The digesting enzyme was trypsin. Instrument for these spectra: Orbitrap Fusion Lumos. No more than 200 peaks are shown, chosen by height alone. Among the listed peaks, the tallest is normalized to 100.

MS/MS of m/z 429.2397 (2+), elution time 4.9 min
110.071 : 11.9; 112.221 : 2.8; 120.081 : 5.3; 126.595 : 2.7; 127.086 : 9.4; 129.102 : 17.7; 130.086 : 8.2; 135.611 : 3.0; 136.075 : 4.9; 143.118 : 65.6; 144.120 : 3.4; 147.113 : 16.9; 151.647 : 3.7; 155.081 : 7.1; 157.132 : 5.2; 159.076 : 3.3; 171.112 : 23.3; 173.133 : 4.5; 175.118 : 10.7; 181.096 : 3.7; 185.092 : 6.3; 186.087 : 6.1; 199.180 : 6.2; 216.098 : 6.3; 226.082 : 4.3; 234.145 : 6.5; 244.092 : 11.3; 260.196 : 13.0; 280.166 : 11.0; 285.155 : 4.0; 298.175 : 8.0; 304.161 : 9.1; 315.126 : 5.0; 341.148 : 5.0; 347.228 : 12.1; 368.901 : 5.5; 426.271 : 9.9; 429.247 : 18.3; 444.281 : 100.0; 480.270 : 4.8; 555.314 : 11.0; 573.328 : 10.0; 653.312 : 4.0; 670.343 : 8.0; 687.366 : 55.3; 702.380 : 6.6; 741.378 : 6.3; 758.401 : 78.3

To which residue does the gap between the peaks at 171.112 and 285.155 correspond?
The peaks are 114.043 apart, matching asparagine (N) with residue mass 114.043.

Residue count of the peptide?
The peptide has 8 residues.

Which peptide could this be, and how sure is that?
VANEPSLK
Match confidence: 0.99
Next best: nothing close

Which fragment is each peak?
147.11 [y1], 260.20 [y2], 347.23 [y3], 444.28 [y4], 573.33 [y5], 687.37 [y6], 758.40 [y7], 171.11 [b2], 285.16 [b3], 129.10 [y1-18], 130.09 [y1-17], 426.27 [y4-18], 555.31 [y5-18], 670.34 [y6-17], 741.38 [y7-17], 143.12 [a2], 185.09 [internal-PS], 186.09 [internal-AN], 216.10 [internal-NE-28], 226.08 [internal-NE-18], 244.09 [internal-NE], 280.17 [internal-PSL-18], 298.18 [internal-PSL], 341.15 [internal-NEP], 144.12 [a2+i]

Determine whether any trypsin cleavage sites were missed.
Missed cleavages: none.

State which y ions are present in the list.
y1, y2, y3, y4, y5, y6 and y7.